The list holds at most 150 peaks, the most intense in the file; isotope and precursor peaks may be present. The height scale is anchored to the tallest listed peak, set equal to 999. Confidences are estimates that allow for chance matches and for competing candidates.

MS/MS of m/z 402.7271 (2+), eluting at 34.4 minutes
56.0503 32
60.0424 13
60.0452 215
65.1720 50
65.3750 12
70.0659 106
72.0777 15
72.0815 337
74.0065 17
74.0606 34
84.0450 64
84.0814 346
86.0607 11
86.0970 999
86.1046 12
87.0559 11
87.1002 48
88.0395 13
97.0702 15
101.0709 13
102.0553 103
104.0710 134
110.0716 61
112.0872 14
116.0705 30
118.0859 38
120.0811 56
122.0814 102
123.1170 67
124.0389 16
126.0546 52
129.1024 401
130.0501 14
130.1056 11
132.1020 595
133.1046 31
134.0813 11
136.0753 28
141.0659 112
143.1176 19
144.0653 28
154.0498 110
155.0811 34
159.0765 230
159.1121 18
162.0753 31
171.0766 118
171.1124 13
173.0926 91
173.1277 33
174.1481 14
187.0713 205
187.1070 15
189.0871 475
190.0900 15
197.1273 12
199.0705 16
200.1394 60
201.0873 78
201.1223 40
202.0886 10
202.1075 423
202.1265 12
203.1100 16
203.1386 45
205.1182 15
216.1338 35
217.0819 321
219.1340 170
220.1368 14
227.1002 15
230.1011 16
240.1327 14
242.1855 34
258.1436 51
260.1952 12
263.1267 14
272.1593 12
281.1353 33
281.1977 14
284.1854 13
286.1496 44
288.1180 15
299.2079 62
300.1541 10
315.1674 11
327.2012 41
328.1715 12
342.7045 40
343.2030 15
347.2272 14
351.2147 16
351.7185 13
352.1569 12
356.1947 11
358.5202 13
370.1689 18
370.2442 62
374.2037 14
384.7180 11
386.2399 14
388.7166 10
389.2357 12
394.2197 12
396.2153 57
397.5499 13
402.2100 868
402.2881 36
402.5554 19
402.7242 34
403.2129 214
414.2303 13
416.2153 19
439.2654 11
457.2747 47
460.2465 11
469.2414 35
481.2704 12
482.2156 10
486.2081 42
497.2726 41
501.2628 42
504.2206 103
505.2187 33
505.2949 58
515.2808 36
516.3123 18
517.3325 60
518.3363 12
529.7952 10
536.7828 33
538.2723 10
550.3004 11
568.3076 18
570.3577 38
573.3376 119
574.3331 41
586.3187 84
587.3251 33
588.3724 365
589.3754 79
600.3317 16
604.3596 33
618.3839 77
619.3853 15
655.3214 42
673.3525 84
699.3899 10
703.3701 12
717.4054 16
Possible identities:
  SEAKVASL (confidence 99%)
Modified residues: none; Monoisotopic mass: 803.4389 Da; Bonds covered: 7 of 7; Protein's organism: Homo sapiens; Order taken from the database: none
Fragment assignments: 132.1020 = y1 +L, 219.1340 = y2 +S, 389.2357 = y4 +VA, 517.3325 = y5 +K, 588.3724 = y6 +A, 717.4054 = y7 +E, 217.0819 = b2 +SE, 288.1180 = b3 +A, 416.2153 = b4 +K, 515.2808 = b5 +V, 258.1436 = b5++, 586.3187 = b6 +A, 673.3525 = b7 +S, 201.1223 = y2-H2O, 272.1593 = y3-H2O, 570.3577 = y6-H2O, 199.0705 = b2-H2O, 497.2726 = b5-H2O, 568.3076 = b6-H2O, 328.1715 = b7-H2O++, 60.0452 = a1, 189.0871 = a2, 394.2197 = prec-NH3++, 402.7242 = prec++, 141.0659 = int. AS-H2O, 143.1176 = int. VA-CO, 159.0765 = int. AS, 171.1124 = int. VA, 173.0926 = int. EA-CO, 200.1394 = int. AK, 201.0873 = int. EA, 299.2079 = int. AKV, 370.2442 = int. AKVA, 386.2399 = int. KVAS, 72.0815 = imm. V, 84.0450 = imm. E-H2O, 84.0814 = imm. K-NH3, 86.0970 = imm. L/I, 102.0553 = imm. E, 87.1002 = imm. L/I isotope, 133.1046 = y1 isotope, 190.0900 = a2 isotope, 202.0886 = int. EA isotope, 202.1265 = y2-H2O isotope, 220.1368 = y2 isotope, 518.3363 = y5 isotope, 587.3251 = b6 isotope, 589.3754 = y6 isotope

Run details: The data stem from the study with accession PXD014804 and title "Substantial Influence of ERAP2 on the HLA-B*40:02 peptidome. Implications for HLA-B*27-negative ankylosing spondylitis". The sample is from Homo sapiens. Take into account that no protease digestion was applied to these peptides. Instrument = Q Exactive; fragmentation = HCD.